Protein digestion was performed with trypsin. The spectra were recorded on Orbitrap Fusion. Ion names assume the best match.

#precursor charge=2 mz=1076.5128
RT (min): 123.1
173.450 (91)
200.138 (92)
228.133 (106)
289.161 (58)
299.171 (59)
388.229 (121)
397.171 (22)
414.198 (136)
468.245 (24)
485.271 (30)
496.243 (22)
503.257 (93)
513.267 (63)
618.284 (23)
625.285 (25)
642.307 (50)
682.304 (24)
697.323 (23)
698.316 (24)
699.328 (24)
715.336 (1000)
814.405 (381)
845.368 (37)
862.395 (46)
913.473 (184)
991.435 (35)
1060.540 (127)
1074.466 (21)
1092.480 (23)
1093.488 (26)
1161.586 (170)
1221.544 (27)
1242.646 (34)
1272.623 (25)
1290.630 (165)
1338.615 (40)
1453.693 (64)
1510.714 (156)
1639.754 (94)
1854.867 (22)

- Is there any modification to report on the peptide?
  Modifications to report: none.

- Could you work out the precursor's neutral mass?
  Using (m/z − 1.00728) × 2, the mass is 2151.011 Da.

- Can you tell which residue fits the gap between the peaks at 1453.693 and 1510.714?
  The gap is 57.021, which matches glycine (G), residue mass 57.021.

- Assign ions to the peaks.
  289.161 y3, 388.229 y4, 503.257 y5, 618.284 y6, 715.336 y7, 814.405 y8, 913.473 y9, 1060.540 y10, 1161.586 y11, 1290.630 y12, 1453.693 y13, 1510.714 y14, 1639.754 y15, 228.133 b2, 299.171 b3, 414.198 b4, 513.267 b5, 642.307 b6, 699.328 b7, 862.395 b8, 991.435 b9, 1092.480 b10, 1338.615 b12, 697.323 y7-H2O, 1272.623 y12-H2O, 397.171 b4-NH3, 496.243 b5-NH3, 625.285 b6-NH3, 682.304 b7-NH3, 845.368 b8-NH3, 1074.466 b10-H2O, 1221.544 b11-H2O, 200.138 a2, 485.271 a5, 1093.488 b10 M+1

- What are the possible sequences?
  NLADVEGYETFVVPDDVGGR (very strong)

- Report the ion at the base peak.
  The ion observed at m/z 715.336 is y7. It represents the last 7 residues (PDDVGGR), charge 1+.

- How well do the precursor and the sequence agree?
  The error is -0.5 ppm relative to the theoretical m/z of 1076.5133.

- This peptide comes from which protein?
  Glucose-6-phosphate isomerase (pgi, A0ABV2FXC2, Enterocloster citroniae), residues 189 to 208.

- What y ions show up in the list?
  y3, y4, y5, y6, y7, y8, y9, y10, y11, y12, y13, y14 and y15.